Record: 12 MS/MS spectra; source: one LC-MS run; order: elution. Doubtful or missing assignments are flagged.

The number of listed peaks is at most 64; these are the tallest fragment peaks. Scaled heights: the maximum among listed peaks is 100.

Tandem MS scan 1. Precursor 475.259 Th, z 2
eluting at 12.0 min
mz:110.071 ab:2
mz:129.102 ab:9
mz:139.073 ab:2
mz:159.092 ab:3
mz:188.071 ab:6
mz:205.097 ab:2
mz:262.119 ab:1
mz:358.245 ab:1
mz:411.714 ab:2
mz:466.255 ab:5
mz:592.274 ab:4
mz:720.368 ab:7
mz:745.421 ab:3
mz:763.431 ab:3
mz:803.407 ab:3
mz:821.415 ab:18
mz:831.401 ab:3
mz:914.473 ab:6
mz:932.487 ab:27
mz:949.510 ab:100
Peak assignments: {"y1": 205.097, "y2": 262.119, "y5": 592.274, "y6": 720.368, "y7": 821.415, "b3": 358.245, "b7": 745.421, "y7-18": 803.407, "prec-18^2": 466.255, "prec": 949.510, "imm. W": 159.092}
Top candidate: KTKKDSGW
P(correct): 0.99
Calculated monoisotopic mass: 948.5029 Da

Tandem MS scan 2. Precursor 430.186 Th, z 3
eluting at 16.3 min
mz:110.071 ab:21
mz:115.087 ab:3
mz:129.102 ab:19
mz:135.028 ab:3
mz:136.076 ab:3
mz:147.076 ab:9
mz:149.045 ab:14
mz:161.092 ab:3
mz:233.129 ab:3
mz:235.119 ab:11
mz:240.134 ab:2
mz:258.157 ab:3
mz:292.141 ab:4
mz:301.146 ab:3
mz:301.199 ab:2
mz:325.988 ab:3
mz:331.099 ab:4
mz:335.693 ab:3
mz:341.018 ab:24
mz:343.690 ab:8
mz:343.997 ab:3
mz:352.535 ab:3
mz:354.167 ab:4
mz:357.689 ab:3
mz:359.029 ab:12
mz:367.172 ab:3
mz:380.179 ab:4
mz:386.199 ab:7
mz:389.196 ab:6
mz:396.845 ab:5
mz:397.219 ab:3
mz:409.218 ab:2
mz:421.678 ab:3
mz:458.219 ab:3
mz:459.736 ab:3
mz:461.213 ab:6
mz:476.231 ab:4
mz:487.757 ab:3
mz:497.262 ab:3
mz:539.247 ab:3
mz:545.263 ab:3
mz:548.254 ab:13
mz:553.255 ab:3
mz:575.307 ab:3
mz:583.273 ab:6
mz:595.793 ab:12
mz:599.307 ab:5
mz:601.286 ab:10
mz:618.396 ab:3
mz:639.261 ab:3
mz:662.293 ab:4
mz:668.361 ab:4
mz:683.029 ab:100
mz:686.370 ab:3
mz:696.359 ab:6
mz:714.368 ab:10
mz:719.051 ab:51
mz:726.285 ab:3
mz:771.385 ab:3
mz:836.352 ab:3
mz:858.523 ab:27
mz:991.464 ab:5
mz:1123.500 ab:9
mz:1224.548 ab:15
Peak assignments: {"y5": 639.261, "y6": 726.285, "b2": 258.157, "b3": 389.196, "b4": 476.231, "b8^2": 461.213, "y6-64": 662.293, "y8-64": 836.352, "b4-18": 458.219}
Top candidate: RTMSSSDRAM(+15.99)M
P(correct): 0.50
Also possible: RTMSSSDRAMM(+15.99) 0.40
These differ only in where the modification sits.

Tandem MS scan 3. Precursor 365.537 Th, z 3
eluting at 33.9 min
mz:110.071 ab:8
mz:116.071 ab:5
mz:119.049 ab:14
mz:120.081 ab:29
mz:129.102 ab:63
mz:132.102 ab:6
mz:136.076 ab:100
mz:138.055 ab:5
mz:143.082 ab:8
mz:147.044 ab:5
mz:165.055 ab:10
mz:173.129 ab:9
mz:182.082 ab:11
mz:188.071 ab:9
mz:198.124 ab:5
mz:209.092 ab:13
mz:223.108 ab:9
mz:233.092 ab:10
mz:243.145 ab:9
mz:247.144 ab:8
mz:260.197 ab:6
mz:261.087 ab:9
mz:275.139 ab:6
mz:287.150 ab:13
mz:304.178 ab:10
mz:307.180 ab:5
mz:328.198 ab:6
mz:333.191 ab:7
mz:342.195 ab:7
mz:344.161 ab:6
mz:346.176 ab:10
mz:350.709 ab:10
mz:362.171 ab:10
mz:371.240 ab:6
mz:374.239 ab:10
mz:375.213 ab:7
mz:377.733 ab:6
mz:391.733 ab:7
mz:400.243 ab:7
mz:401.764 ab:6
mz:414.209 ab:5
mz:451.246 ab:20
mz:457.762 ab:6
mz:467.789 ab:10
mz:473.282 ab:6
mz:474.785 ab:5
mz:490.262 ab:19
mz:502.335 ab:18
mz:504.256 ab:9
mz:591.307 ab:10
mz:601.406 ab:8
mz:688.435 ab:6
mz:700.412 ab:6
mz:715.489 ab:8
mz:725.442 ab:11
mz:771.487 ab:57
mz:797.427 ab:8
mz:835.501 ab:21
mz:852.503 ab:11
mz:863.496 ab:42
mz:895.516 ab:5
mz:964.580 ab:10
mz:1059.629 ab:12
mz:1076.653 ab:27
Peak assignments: {"y1": 182.082, "b4": 473.282, "b6": 700.412, "b6^2": 350.709, "b7^2": 400.243, "b6-17^2": 342.195, "b7-17^2": 391.733, "b8-18": 895.516, "imm. Y": 136.076}
Top candidate: STKRLNVNY
P(correct): 0.95
Calculated monoisotopic mass: 1093.5880 Da
Further peaks fit a co-eluting peptide: KYSLVKNKI [z=3] - y1 132.102, y2 260.197, y3 374.239, y4 502.335, y5 601.406, y8 964.580

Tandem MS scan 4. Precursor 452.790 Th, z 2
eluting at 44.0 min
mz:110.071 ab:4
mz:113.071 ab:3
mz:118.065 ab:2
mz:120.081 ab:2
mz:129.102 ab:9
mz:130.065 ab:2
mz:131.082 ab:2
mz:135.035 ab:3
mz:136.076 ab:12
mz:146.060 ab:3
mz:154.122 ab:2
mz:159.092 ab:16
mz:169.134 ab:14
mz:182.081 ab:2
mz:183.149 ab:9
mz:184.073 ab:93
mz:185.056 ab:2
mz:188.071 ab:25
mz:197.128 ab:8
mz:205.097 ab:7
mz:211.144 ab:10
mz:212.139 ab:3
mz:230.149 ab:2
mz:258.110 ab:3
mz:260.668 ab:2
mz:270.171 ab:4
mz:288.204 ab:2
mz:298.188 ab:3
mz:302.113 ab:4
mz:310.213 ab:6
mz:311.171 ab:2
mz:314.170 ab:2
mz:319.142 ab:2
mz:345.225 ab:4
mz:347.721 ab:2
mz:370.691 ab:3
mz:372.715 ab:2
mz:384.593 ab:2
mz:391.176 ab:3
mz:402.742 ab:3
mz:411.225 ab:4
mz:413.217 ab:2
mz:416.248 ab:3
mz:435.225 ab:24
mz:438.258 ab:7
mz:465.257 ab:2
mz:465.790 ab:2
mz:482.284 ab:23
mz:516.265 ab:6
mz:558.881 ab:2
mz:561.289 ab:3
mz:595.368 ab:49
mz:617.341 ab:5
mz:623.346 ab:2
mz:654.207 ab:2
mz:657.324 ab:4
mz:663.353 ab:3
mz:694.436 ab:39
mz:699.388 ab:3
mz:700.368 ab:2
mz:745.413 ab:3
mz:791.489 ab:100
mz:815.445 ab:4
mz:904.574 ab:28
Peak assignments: {"y3": 345.225, "y4": 482.284, "y5": 595.368, "y5^2": 298.188, "y6": 694.436, "y6^2": 347.721, "y7": 791.489, "b2": 211.144, "b3": 310.213, "y4-17": 465.257, "a2": 183.149, "prec": 904.574, "internal PV-28": 169.134, "internal PV": 197.128, "imm. H": 110.071}
Top candidate: LPVLHRVA
P(correct): 0.98
Calculated monoisotopic mass: 903.5654 Da

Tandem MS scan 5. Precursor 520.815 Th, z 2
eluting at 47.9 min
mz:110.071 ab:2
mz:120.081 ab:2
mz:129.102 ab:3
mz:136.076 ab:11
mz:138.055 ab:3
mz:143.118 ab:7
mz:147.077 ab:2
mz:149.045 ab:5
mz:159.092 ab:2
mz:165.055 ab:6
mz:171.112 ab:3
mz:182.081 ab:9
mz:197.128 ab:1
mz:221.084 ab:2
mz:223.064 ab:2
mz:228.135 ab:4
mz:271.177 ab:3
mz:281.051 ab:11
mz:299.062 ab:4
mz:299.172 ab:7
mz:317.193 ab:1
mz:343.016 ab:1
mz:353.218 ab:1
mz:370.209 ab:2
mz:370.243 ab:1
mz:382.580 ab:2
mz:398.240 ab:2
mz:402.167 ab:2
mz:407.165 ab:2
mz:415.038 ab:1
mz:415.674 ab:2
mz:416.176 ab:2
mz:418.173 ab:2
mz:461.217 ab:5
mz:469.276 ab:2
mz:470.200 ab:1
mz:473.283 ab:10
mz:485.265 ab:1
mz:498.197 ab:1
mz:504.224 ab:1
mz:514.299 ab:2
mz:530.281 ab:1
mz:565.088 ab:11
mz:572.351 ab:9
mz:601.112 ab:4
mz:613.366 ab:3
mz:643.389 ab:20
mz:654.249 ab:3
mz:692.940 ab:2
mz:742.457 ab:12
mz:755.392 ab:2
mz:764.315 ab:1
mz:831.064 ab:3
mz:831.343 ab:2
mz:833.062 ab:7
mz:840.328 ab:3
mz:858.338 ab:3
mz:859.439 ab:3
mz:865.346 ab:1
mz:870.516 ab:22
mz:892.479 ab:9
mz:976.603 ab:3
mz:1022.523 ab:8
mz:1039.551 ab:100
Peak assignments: {"y3": 317.193, "y5": 473.283, "y6": 572.351, "y7": 643.389, "y8": 742.457, "y10": 870.516, "b2": 171.112, "b3": 228.135, "b4": 299.172, "b5": 398.240, "b6": 469.276, "a2": 143.118, "a4": 271.177, "a5": 370.243}
Top candidate: AVGAVAVGVARA
P(correct): 0.99
Calculated monoisotopic mass: 1039.6138 Da

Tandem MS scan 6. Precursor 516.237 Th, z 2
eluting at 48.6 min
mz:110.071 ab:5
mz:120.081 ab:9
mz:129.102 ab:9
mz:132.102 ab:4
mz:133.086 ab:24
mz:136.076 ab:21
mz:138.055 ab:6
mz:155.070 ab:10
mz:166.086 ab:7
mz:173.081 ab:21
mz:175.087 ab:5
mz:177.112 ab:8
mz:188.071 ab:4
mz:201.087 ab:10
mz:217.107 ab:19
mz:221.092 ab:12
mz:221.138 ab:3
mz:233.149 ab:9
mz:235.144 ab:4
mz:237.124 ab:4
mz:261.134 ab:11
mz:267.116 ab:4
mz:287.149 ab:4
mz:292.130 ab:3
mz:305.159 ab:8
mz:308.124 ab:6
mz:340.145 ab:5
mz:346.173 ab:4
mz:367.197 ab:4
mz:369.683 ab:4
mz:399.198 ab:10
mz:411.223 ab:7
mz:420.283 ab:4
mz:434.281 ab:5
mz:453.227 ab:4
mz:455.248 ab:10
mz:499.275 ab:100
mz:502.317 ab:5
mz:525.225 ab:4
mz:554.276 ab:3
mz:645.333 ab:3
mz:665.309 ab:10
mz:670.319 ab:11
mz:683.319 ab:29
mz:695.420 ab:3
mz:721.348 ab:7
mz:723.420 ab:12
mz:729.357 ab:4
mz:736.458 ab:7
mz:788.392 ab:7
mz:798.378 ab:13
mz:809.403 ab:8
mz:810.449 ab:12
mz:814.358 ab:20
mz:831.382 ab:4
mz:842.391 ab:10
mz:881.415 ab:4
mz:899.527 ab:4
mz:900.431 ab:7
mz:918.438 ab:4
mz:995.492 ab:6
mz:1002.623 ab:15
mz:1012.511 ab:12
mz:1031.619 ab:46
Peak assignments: {"y8": 900.431, "b3": 340.145, "b4": 453.227, "b5": 554.276, "b6": 683.319, "b7": 814.358, "y2-17": 201.087, "b6-18": 665.309, "a2": 175.087, "imm. H": 110.071}
Top candidate: MAHLTEMQA
P(correct): 0.99
Calculated monoisotopic mass: 1030.4576 Da

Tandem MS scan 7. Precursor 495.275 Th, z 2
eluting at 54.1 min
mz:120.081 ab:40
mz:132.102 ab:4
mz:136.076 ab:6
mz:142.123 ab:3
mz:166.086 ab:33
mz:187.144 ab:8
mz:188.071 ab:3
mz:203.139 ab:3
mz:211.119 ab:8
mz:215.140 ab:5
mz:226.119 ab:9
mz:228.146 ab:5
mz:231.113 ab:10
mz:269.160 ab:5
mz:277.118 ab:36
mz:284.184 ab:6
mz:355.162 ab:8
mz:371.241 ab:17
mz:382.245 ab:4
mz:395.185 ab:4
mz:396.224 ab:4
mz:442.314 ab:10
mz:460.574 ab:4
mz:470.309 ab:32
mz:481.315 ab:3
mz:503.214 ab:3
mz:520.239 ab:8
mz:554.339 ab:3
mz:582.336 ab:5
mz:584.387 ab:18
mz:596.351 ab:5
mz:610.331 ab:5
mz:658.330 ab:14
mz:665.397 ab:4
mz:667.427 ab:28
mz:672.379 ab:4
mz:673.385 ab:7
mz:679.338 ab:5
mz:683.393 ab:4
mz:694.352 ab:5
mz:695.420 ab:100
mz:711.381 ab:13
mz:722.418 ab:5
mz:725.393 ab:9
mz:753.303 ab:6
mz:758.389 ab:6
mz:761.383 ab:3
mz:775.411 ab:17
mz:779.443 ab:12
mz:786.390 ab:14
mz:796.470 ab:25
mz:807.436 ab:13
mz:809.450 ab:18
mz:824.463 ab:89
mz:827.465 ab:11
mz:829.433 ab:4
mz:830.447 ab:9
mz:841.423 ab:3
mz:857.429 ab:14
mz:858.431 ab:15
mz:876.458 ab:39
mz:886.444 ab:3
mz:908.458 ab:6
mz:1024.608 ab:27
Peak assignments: {"y1": 166.086, "y4": 520.239, "y6": 775.411, "y7": 876.458, "b2": 215.140, "b3": 371.241, "b4": 470.309, "b5^2": 284.184, "b6": 695.420, "b7": 824.463, "y2-18": 277.118, "y4-17": 503.214, "y6-17": 758.389, "b7-17": 807.436, "a2": 187.144, "a4": 442.314, "a6": 667.427, "a7": 796.470, "internal PQ": 226.119, "internal PQE": 355.162, "imm. F": 120.081}
Top candidate: ITRVPQEF
P(correct): 0.99
Calculated monoisotopic mass: 988.5342 Da

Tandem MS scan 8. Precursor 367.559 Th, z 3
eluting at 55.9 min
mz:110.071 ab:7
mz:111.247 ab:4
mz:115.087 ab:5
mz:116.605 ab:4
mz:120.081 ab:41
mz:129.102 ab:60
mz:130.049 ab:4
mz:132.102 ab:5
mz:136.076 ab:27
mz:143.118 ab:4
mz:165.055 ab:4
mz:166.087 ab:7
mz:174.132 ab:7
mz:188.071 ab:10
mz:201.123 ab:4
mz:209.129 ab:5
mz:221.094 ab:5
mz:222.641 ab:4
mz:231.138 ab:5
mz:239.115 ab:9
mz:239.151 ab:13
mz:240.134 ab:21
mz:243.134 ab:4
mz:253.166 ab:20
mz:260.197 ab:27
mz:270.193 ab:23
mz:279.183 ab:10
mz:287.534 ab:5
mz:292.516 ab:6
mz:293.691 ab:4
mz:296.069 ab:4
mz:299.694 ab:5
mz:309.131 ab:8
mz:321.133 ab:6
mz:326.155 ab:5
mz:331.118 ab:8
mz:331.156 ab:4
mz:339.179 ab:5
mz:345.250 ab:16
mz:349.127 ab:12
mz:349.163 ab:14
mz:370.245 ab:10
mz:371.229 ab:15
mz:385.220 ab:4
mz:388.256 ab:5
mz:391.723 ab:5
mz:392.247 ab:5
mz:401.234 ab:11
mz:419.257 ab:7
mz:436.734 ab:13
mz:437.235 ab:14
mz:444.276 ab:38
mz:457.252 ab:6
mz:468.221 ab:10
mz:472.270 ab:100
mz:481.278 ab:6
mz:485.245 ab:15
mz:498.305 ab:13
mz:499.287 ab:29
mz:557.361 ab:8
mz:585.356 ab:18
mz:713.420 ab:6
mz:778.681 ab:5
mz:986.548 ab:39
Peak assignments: {"y1": 132.102, "y2": 260.197, "y3": 388.256, "b2": 270.193, "b3": 401.234, "b3^2": 201.123, "b4": 472.270, "b5": 585.356, "b6": 713.420, "y3-18": 370.245, "y3-17": 371.229, "y4-18": 498.305, "y4-17": 499.287, "b2-17": 253.166, "a4": 444.276, "a5": 557.361, "internal QQK": 385.220}
Top candidate: LRMAIQQKL
P(correct): 0.99
Calculated monoisotopic mass: 1099.6536 Da

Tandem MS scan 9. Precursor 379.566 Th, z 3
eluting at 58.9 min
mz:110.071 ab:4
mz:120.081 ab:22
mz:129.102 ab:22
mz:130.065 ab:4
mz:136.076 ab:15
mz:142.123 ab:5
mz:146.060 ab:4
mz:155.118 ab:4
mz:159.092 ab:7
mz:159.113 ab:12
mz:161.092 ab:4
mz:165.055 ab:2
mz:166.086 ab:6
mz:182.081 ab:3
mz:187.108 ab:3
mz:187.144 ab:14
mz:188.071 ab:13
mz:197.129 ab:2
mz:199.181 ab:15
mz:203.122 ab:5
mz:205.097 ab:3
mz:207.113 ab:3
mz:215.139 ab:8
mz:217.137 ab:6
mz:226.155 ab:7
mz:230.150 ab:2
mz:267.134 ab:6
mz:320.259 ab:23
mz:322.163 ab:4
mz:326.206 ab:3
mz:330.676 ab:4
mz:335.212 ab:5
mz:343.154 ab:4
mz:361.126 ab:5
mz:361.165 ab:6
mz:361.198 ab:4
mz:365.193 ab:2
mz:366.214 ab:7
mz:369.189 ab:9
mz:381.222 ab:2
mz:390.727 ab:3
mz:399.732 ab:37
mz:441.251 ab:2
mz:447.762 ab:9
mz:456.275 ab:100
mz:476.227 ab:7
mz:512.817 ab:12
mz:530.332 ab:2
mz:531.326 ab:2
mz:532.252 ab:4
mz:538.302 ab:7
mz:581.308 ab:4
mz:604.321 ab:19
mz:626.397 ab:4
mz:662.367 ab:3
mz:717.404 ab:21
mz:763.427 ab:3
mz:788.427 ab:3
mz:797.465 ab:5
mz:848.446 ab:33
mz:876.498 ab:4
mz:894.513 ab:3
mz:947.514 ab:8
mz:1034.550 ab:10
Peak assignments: {"y1": 166.086, "y3": 441.251, "y4": 538.302, "b2": 230.150, "imm. F": 120.081}
Top candidate: KTKQLPKFF
P(correct): 0.90
Calculated monoisotopic mass: 1135.6754 Da

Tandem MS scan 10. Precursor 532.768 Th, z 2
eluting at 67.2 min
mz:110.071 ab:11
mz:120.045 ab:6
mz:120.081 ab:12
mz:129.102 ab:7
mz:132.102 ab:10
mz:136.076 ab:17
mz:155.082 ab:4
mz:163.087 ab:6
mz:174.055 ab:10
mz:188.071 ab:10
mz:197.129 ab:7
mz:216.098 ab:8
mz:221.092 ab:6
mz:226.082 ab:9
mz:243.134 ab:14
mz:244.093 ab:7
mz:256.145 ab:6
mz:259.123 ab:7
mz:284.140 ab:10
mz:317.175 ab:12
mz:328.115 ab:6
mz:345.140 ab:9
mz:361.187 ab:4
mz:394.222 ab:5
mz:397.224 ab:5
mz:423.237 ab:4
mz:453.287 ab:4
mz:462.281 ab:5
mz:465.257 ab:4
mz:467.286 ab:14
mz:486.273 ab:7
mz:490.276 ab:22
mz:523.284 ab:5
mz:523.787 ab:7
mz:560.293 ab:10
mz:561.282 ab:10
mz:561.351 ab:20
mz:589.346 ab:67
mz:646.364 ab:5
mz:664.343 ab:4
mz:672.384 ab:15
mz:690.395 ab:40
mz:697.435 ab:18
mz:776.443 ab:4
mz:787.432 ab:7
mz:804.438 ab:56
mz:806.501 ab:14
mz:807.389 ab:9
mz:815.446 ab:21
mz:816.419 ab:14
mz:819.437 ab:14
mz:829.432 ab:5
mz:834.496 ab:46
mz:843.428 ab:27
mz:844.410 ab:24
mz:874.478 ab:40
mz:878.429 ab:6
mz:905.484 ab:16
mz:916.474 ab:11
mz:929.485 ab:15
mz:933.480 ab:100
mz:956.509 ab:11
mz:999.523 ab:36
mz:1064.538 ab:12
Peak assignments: -
Top candidate: no peptide assigned

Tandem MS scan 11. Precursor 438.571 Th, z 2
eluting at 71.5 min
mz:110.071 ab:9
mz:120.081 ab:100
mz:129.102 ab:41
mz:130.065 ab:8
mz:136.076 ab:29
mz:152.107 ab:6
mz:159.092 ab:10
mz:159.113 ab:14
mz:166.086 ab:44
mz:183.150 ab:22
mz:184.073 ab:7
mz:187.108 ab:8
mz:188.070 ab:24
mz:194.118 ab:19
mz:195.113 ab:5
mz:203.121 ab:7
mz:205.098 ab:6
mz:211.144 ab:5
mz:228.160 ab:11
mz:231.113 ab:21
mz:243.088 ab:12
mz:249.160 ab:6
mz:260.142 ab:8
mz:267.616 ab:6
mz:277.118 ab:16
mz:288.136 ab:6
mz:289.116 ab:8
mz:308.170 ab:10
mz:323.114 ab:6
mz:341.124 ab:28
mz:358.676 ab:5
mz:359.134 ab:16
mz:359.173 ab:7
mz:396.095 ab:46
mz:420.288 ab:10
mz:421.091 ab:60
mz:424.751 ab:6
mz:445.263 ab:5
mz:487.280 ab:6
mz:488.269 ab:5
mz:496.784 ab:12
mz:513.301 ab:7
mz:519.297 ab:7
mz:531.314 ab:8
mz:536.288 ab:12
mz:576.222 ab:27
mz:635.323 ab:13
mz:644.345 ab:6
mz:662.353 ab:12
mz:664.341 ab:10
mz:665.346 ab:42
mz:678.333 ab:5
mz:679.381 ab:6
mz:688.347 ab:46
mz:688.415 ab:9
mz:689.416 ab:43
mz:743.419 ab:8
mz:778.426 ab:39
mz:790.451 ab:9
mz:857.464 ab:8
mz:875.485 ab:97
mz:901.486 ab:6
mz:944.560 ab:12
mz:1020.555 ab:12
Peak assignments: -
Top candidate: no confident match

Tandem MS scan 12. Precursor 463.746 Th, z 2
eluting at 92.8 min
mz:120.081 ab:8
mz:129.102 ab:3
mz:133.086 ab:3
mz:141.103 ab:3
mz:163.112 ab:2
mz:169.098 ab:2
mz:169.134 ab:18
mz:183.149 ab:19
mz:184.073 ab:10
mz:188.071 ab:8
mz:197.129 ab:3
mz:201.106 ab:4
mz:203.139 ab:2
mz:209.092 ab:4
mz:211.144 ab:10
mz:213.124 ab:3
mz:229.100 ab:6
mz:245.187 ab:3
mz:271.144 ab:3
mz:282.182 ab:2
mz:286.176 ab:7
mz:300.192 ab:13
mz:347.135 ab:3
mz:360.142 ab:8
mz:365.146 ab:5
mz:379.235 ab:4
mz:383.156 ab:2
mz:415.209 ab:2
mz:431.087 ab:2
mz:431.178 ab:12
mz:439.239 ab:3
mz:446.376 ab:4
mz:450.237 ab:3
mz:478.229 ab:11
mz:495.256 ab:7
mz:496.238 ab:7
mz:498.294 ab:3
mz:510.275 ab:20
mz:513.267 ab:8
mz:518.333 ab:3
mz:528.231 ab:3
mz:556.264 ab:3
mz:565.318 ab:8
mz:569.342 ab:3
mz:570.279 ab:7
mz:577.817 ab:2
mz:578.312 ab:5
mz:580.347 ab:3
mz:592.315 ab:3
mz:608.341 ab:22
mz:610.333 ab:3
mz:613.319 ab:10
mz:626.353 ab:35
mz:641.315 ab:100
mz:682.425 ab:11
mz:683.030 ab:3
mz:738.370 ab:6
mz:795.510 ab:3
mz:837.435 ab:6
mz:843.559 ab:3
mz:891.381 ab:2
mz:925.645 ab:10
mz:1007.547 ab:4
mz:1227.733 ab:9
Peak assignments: {"y3": 286.176, "b2": 169.098, "b3": 282.182, "b4": 379.235, "b5": 510.275, "b6": 641.315, "b7": 738.370, "b8": 837.435, "a2": 141.103, "a6": 613.319, "internal PMM": 360.142, "internal PLPM": 439.239, "internal PMMPV": 556.264, "internal PLPMM": 570.279}
Top candidate: APLPMMPVA
P(correct): 0.99
Calculated monoisotopic mass: 925.4765 Da

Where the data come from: The sample analysed here came from Homo sapiens. Sample details: material: primary tumor tissue (colon); clinical group: colorectal adenocarcinoma; extract: HLA class I peptides (W6/32 immunoprecipitation). Protease treatment was omitted before the peptides were measured. Analysis was carried out on Orbitrap Ascend.